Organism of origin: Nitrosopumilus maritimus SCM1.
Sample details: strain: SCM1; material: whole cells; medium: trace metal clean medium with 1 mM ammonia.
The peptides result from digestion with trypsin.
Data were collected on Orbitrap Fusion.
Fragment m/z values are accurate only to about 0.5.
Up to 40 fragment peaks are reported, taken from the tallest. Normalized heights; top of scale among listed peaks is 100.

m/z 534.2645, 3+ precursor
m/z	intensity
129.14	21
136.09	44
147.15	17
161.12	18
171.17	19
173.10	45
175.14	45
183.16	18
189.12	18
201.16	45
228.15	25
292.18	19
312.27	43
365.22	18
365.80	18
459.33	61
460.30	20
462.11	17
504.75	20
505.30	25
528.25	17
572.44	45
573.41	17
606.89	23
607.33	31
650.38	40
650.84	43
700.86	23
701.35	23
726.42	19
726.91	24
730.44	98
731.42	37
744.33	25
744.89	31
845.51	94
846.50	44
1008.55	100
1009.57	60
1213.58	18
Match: LSTSGFYDGTLFHR
Est. probability: 99%
Monoisotopic mass: 1599.7682 Da
Error: +2.2 ppm
Share of listed intensity explained: 72%
Bonds covered: 11 of 13
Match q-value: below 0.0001
Order not shown by the fragments: G5-F6, G9-T10
Fragment ions:
129.14	21	none
136.09	44	imm(Y)
147.15	17	none
161.12	18	none
171.17	19	none
173.10	45	a2
175.14	45	y1
183.16	18	b2-H2O
189.12	18	none
201.16	45	b2
228.15	25	none
292.18	19	none
312.27	43	y2
365.22	18	none
365.80	18	y6^2
459.33	61	y3
460.30	20	y3 M+1
462.11	17	none
504.75	20	y8^2
505.30	25	none
528.25	17	parent-H2O^3
572.44	45	y4
573.41	17	y4 M+1
606.89	23	y10^2
607.33	31	none
650.38	40	y11^2
650.84	43	none
700.86	23	y12^2
701.35	23	none
726.42	19	none
726.91	24	none
730.44	98	y6
731.42	37	y6 M+1
744.33	25	y13^2
744.89	31	none
845.51	94	y7
846.50	44	y7 M+1
1008.55	100	y8
1009.57	60	y8 M+1
1213.58	18	none